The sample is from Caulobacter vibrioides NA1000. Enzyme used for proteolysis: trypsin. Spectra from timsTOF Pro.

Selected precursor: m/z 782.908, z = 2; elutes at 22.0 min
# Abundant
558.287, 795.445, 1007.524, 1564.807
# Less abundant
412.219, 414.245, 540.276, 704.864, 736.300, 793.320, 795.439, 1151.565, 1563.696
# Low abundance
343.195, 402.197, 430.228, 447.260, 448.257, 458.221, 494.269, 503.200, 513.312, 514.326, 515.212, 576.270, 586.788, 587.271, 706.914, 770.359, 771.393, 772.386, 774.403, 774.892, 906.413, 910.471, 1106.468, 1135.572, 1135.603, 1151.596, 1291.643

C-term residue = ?
Arginine [R].

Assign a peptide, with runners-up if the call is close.
GVVSSQPDPGQVPAAR
ID confidence: 0.99

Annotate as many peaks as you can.
y4+ 414.25; y5+ 513.31; y8+ 795.45; y9+ 910.47; y10+ 1007.52; y11+ 1135.57; y14++ 704.86; b4+ 343.20; b5+ 430.23; b6+ 558.29; b8+ 770.36; b12+ 1151.57; y13-H2O+ 1291.64; b5-H2O+ 412.22; b6-H2O+ 540.28; p+ 1564.81; int. VSSQ 402.20
Likely also present: TAEGVEALGC(cam)SGGAER [z=2] - b5+ 458.22; y6+ 576.27; y7+ 736.30; y8+ 793.32; y9+ 906.41